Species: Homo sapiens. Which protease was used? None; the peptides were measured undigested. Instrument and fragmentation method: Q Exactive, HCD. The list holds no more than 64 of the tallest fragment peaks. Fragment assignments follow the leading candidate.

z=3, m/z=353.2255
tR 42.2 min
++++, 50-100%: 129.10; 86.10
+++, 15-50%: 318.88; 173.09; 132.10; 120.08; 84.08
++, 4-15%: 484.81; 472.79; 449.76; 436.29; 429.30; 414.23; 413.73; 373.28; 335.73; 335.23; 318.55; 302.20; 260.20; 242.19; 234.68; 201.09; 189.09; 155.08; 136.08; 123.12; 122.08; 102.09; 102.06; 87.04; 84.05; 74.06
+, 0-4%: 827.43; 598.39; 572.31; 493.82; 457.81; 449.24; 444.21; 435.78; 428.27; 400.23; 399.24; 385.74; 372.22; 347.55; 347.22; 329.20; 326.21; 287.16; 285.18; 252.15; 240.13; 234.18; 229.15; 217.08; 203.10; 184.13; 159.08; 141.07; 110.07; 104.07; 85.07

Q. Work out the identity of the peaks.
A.
| m/z | ion |
|---|---|
| 132.10 | y1 |
| 260.20 | y2 |
| 373.28 | y3 |
| 429.30 | y7++ |
| 493.82 | y8++ |
| 201.09 | b2 |
| 444.21 | b4 |
| 572.31 | b5 |
| 242.19 | y2-H2O |
| 484.81 | y8-H2O++ |
| 173.09 | a2 |
| 347.22 | prec-H2O+++ |
| 347.55 | prec-NH3+++ |
| 372.22 | int(KDK) |
| 84.05 | immonium E-H2O |
| 84.08 | immonium K-NH3 |
| 86.10 | immonium L/I |
| 102.06 | immonium E |

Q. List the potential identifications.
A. AEKDKILKL 0.99

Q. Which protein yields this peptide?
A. Calcium-binding and coiled-coil domain-containing protein 1 (CALCOCO1, Q9P1Z2), residues 421 to 429.

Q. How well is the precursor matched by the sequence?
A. Calculated m/z 353.2254 implies an error of +0.4 ppm.